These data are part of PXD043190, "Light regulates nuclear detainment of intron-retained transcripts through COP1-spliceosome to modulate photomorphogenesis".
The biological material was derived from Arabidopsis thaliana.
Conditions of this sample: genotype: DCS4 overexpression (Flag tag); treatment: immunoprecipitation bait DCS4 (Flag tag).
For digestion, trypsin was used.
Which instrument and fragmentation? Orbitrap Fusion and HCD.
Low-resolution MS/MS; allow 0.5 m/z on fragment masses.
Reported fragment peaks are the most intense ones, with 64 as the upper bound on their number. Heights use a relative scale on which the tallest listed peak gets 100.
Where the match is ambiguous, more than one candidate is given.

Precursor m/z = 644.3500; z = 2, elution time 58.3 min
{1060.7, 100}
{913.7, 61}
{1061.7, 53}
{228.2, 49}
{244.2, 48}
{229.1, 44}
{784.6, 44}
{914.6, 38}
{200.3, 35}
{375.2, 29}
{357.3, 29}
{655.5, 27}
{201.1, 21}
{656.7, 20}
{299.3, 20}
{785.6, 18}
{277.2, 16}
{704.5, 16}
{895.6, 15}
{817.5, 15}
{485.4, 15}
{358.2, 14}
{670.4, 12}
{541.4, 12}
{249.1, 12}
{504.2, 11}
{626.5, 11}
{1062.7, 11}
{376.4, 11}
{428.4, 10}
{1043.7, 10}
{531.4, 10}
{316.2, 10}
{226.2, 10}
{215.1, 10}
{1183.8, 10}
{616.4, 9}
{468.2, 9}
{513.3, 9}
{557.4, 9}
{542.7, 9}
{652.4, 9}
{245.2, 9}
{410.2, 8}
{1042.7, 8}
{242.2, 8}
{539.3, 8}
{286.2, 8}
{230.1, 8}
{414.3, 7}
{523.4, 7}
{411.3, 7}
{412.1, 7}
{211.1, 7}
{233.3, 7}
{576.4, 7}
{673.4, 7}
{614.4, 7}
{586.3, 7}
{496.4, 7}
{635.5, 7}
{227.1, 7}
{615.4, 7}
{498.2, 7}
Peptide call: NLFEEGIQLPK
Certainty: 0.99
Modifications: none
Calculated monoisotopic mass: 1286.6871 Da
Cleavages seen: 6 of 10
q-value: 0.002
Observed mass: 1286.685 Da
Residues whose order the peaks leave open: N1-L2, G6-I7, Q8-L9, P10-K11
Ions assigned:
* 1060.7 = y9
* 913.7 = y8
* 1061.7 = y9 isotope
* 228.2 = b2
* 244.2 = y2
* 784.6 = y7
* 914.6 = y8 isotope
* 200.3 = a2
* 375.2 = b3
* 357.3 = y3 or b3-H2O
* 655.5 = y6
* 785.6 = y7 isotope
* 895.6 = y8-H2O
* 485.4 = y4
* 504.2 = b4
* 1043.7 = y9-NH3
* 226.2 = y2-H2O
* 616.4 = b5-NH3
* 1042.7 = y9-H2O
* 211.1 = b2-NH3
* 673.4 = b6-NH3
* 635.5 = precursor-H2O^2